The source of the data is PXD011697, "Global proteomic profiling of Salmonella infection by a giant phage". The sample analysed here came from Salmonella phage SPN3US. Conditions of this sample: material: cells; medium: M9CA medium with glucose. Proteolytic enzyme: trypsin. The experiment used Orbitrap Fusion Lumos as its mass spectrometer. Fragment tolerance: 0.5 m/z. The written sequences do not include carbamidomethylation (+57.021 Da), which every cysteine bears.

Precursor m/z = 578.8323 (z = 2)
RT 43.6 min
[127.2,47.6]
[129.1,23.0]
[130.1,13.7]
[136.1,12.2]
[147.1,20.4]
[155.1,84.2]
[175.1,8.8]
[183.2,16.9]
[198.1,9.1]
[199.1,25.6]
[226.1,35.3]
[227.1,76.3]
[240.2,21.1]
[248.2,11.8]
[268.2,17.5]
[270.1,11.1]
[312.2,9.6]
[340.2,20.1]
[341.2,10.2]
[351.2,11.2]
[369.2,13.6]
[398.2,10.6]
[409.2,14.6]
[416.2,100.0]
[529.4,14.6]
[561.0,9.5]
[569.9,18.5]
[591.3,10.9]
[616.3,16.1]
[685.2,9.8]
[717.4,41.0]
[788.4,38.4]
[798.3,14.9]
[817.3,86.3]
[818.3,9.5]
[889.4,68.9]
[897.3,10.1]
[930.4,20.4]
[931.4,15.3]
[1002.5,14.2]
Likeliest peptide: GPITATSLPATK
Est. probability: 99%
Also possible: nothing close
Modified residues: none | Monoisotopic mass: 1155.6499 Da | Precursor mass error: +0.1 ppm | Matched intensity: 56% | Bonds covered: 9 of 11 | Precursor neutral mass: 1155.650 Da | Order taken from the database: G1-P2, P9-A10
Peak assignments: y4 416.2 | b2 155.1 | y9 889.4 | a2 127.2 | y7 717.4 | y8 788.4 | y1-H2O 129.1 | a3 240.2 | y1 147.1 | prec-H2O++ 569.9 | b3 268.2 | y6 616.3 | y5 529.4 | y10 1002.5 | b4 369.2 | y2 248.2 | b4-H2O 351.2 | y4-H2O 398.2